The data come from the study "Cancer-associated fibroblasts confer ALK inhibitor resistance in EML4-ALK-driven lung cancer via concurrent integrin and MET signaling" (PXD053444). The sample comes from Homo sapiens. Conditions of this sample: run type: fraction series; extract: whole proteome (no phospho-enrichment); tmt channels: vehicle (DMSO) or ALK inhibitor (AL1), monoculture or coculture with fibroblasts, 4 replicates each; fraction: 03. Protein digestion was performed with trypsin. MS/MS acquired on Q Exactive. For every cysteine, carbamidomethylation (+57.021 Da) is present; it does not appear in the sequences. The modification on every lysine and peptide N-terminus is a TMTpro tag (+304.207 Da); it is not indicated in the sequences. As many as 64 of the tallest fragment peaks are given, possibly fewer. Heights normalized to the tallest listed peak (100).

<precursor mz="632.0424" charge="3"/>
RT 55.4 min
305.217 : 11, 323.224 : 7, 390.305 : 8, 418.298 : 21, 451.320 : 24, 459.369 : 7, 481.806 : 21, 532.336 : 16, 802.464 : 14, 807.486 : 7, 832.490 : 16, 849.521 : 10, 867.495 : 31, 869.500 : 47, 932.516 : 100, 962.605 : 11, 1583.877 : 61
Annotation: 451.320 = y1 +K; 849.521 = y5; 962.605 = y6 +I; 481.806 = y6²⁺; 418.298 = b1 +L; 532.336 = b2 +N; 932.516 = b5 +VWD; 832.490 = y5-NH3; 390.305 = a1
Peptide call: LNVWDIGGQRK
Probability: 0.99
Modifications: only the fixed ones; Calculated mass: 1893.1082 Da; Mass error: -1.5 ppm; Share of listed intensity explained: 55%; Cleavages seen: 5 of 10; Protein match: ADP-ribosylation factor-like protein 3 (ARL3, P36405); Protein positions: 63-73; Protein's organism: Homo sapiens